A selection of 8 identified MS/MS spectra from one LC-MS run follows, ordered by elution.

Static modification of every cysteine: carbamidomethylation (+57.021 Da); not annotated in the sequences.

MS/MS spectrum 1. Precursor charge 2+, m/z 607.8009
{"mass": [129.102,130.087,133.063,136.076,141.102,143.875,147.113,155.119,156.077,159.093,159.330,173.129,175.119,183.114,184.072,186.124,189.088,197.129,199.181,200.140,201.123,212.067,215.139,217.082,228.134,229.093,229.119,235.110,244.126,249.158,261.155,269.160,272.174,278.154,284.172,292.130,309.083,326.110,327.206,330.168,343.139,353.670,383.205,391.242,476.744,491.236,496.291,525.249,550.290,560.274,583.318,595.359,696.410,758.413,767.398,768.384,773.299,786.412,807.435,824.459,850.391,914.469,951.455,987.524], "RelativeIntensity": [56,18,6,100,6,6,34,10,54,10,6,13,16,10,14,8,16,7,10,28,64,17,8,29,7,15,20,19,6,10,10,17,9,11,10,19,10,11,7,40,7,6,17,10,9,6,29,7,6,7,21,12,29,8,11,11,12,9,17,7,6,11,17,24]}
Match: NNNNYVLNIH (0.99)
Theoretical neutral mass: 1213.5840 Da; Bonds covered: 8 of 9; Precursor neutral mass: 1213.587 Da
Explained peaks: 136.076 [immonium Y] | 156.077 [y1+] | 212.067 [b2-NH3+] | 229.093 [b2+] | 269.160 [y2+] | 326.110 [b3-NH3+] | 327.206 [internal-VLN] | 343.139 [b3+] | 383.205 [y3+] | 496.291 [y4+] | 595.359 [y5+] | 758.413 [y6+]

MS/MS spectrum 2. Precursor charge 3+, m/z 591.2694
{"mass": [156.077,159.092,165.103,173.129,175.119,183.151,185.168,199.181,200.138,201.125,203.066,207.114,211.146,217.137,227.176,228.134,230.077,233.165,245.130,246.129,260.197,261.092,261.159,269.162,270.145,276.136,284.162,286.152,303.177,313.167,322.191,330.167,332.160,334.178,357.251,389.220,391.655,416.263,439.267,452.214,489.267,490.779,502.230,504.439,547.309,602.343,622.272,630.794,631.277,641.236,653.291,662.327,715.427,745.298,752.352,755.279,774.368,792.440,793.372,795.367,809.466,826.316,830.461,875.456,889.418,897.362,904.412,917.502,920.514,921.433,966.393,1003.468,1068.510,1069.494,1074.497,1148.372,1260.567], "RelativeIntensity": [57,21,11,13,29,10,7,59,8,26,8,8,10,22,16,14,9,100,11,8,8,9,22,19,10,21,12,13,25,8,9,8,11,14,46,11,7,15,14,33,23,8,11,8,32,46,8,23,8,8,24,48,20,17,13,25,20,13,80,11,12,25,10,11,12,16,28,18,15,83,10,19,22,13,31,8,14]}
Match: DMHEQNAACLYGLIH (0.90)
Theoretical neutral mass: 1770.7818 Da; Bonds covered: 7 of 14; Precursor neutral mass: 1770.786 Da
Explained peaks: 156.077 [y1+] | 269.162 [y2+] | 439.267 [y4+] | 641.236 [b5+] | 755.279 [b6+] | 826.316 [b7+] | 875.456 [y7+] | 897.362 [b8+]

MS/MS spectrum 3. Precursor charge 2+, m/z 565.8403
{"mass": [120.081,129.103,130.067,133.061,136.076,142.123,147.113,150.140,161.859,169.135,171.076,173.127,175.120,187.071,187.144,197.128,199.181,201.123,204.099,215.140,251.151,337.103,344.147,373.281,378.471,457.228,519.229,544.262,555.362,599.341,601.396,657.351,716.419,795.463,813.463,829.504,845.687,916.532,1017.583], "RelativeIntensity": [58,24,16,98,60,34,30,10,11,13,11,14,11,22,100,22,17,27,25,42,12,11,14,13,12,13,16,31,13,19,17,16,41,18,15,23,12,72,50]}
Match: ITSLDIDLIK (0.99)
Theoretical neutral mass: 1129.6594 Da; Bonds covered: 7 of 9; Precursor neutral mass: 1129.666 Da
Explained peaks: 129.103 [y1-H2O+] | 147.113 [y1+] | 187.144 [a2+] | 197.128 [b2-H2O+] | 215.140 [b2+] | 344.147 [internal-DID] | 373.281 [y3+] | 457.228 [internal-LDID] | 601.396 [y5+] | 716.419 [y6+] | 829.504 [y7+] | 916.532 [y8+] | 1017.583 [y9+]

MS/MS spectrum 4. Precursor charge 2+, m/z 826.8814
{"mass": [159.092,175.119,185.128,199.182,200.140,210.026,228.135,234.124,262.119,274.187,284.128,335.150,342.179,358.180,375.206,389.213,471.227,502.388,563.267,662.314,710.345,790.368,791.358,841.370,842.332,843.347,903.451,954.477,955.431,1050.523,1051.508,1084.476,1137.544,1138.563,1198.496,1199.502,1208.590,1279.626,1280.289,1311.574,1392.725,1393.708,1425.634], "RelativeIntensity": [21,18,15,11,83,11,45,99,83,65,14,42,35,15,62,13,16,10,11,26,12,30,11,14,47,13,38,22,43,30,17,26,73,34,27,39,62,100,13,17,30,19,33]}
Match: NINLNEIFMNDCR (0.99)
Theoretical neutral mass: 1651.7447 Da; Bonds covered: 8 of 12; Precursor neutral mass: 1651.748 Da
Explained peaks: 175.119 [y1+] | 200.140 [a2+] | 228.135 [b2+] | 335.150 [y2+] | 342.179 [b3+] | 842.332 [y6+] | 955.431 [y7+] | 1084.476 [y8+] | 1198.496 [y9+] | 1199.502 [y9+ M+1] | 1311.574 [y10+] | 1425.634 [y11+]

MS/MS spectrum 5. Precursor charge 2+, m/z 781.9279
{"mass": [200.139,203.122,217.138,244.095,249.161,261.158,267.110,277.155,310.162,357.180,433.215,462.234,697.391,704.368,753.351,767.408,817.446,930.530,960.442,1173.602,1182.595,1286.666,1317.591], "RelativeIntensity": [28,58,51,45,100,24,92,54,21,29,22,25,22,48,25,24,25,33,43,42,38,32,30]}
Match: IYINELIELSNNK (0.99)
Theoretical neutral mass: 1561.8352 Da; Bonds covered: 7 of 12; Precursor neutral mass: 1561.841 Da
Explained peaks: 249.161 [a2+] | 261.158 [y2+] | 277.155 [b2+] | 357.180 [internal-INE] | 462.234 [y4+] | 704.368 [y6+] | 817.446 [y7+] | 930.530 [y8+] | 1173.602 [y10+]

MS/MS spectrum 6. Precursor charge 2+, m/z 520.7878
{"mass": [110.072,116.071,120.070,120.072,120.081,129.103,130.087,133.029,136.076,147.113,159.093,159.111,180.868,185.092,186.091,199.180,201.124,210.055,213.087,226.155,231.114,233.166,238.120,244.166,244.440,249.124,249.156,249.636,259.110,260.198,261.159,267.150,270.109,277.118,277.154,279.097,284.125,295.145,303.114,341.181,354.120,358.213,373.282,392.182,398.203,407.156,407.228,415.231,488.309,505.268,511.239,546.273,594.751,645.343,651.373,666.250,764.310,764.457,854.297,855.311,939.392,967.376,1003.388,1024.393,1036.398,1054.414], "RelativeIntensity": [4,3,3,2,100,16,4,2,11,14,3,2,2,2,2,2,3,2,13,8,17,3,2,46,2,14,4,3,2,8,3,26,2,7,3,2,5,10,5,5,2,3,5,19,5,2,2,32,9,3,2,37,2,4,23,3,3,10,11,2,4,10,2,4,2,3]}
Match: EFLYDLIK (0.99)
Theoretical neutral mass: 1039.5590 Da; Bonds covered: 6 of 7; Precursor neutral mass: 1039.561 Da
Explained peaks: 120.081 [immonium F] | 129.103 [y1-H2O+] | 130.087 [y1-NH3+] | 136.076 [immonium Y] | 147.113 [y1+] | 249.124 [a2+] | 259.110 [b2-H2O+] | 260.198 [y2+] | 277.118 [b2+] | 373.282 [y3+] | 392.182 [internal-LYD] | 488.309 [y4+] | 505.268 [internal-LYDL] | 651.373 [y5+] | 764.457 [y6+]

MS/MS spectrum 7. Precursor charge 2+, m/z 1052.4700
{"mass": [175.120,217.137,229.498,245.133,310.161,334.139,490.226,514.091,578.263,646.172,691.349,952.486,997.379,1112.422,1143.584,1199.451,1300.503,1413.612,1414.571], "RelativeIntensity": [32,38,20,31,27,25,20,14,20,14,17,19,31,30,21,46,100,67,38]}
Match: MIFGELLTSDNYDDAEDR (0.99)
Theoretical neutral mass: 2102.9103 Da; Bonds covered: 9 of 17; Precursor neutral mass: 2102.925 Da
Explained peaks: 175.120 [y1+] | 217.137 [a2+] | 245.133 [b2+] | 334.139 [internal-FGE] | 490.226 [y4+] | 578.263 [b5+] | 691.349 [b6+] | 997.379 [y8+] | 1112.422 [y9+] | 1199.451 [y10+] | 1300.503 [y11+]

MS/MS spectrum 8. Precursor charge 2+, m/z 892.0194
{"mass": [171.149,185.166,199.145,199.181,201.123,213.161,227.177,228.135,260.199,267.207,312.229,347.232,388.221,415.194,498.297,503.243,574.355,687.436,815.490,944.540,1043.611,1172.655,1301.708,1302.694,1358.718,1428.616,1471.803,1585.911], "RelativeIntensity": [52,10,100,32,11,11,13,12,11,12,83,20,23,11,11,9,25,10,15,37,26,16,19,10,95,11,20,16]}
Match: VVLIGEEVEQLNLSLK (0.99)
Theoretical neutral mass: 1782.0139 Da; Bonds covered: 12 of 15; Precursor neutral mass: 1782.024 Da
Explained peaks: 171.149 [a2+] | 185.166 [internal-VL-CO] | 199.145 [b2+] | 199.181 [internal-LI-CO] | 201.123 [internal-LS] | 213.161 [internal-VL] | 227.177 [internal-LI] | 228.135 [internal-LN] | 260.199 [y2+] | 312.229 [b3+] | 347.232 [y3+] | 574.355 [y5+] | 687.436 [y6+] | 815.490 [y7+] | 944.540 [y8+] | 1043.611 [y9+] | 1172.655 [y10+] | 1301.708 [y11+] | 1358.718 [y12+] | 1471.803 [y13+]

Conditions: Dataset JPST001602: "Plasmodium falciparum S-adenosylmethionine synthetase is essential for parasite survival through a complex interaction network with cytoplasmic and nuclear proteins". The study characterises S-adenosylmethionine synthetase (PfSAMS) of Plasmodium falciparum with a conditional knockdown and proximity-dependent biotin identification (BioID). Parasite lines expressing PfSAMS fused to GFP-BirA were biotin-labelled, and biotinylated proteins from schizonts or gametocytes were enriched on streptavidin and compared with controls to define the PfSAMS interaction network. Conditions of this sample: organism: Plasmodium falciparum; strain: NF54; extract: streptavidin pull-down of biotinylated proteins; method: nanoLC-MS/MS Orbitrap Exploris 480 DDA positive mode. Digestion: trypsin. Fragmentation method: HCD.